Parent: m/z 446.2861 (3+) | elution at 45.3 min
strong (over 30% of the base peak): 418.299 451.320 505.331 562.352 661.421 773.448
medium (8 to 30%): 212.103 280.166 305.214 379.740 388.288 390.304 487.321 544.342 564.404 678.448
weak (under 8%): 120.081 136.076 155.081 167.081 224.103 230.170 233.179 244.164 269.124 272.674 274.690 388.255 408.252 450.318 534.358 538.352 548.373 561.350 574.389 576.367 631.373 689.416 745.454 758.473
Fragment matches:
b3 562.352
y1 451.320
b5 773.448
y3-NH3 661.421
b2 505.331
b1 418.299
y2 564.404
int PN 212.103
b3-H2O 544.342
intact tag 305.214
y3 678.448
y4-NH3(2+) 379.740
b2-H2O 487.321
a1 390.304
a5 745.454
a3 534.358
int GPN 269.124
y4-NH3 758.473
y4(2+) 388.255
y5-NH3(2+) 408.252
int GP 155.081
Putative peptide: [+304.2071]-LSGPNLK[+304.2071]
Posterior probability: 98%
Modifications: a TMTpro tag on the N-terminus and a TMTpro tag on K7
Elemental formula: C48[13C]14H107N11[15N]4O16
Matched intensity: 85%
Bonds covered: 6 of 6
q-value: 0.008
Precursor neutral mass: 1335.836 Da
Residues the ladder does not order: none

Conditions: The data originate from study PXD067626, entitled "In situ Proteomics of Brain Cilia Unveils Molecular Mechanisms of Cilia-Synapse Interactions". This one is from Mus musculus. Streptavidin bead enrichment of biotinylated proteins, on-bead trypsin digestion, TMTpro labelling, pooling, high-pH reversed-phase fractionation (6 or 12 fractions); nanoLC on Accucore C18 with FAIMS on Orbitrap Exploris 480 or Ascend, HCD MS2. Conditions of this sample: extract: streptavidin-enriched biotinylated proteins; fraction: fraction 9. Digested with trypsin. For these spectra the fragmentation method was HCD.